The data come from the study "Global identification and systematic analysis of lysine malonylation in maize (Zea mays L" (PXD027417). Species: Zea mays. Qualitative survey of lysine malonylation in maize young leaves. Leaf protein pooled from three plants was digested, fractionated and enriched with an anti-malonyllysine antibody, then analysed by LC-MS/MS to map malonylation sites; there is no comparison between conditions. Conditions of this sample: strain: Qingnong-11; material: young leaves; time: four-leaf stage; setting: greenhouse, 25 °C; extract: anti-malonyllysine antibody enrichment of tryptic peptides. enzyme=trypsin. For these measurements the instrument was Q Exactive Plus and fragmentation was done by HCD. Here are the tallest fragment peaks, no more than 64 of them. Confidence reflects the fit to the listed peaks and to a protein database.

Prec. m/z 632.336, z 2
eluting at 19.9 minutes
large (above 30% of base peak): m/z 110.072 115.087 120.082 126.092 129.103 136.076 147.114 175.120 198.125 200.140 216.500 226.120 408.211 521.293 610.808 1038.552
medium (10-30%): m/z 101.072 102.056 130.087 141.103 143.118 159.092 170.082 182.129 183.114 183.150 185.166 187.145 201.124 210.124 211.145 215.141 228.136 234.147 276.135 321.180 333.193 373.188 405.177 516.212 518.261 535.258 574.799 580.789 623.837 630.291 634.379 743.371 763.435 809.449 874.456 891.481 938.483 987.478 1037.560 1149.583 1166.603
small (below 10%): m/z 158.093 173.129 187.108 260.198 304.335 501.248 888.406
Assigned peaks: 147.114 y1 +K; 234.147 y2 +S; 321.180 y3 +S; 408.211 y4 +S; 521.293 y5 +I; 634.379 y6 +I; 891.481 y8 +QE; 1038.552 y9 +F; 1166.603 y10 +Q; 226.120 b2 +PQ; 373.188 b3 +F; 501.248 b4 +Q; 630.291 b5 +E; 743.371 b6 +I; 129.103 y1-18; 130.087 y1-17; 874.456 y8-17; 1149.583 y10-17; 574.799 y10-18^2; 198.125 a2; 173.129 internal IS-28; 183.114 internal IS-18; 201.124 internal IS; 276.135 internal QF; 405.177 internal FQE; 518.261 internal FQEI; 101.072 Imm-Q; 102.056 Imm-E; 120.082 Imm-F
Candidate sequences:
#1 PQFQEIISSSK | 99%
Elemental formula: C56H90N14O19 | Calculated monoisotopic mass: 1262.6507 Da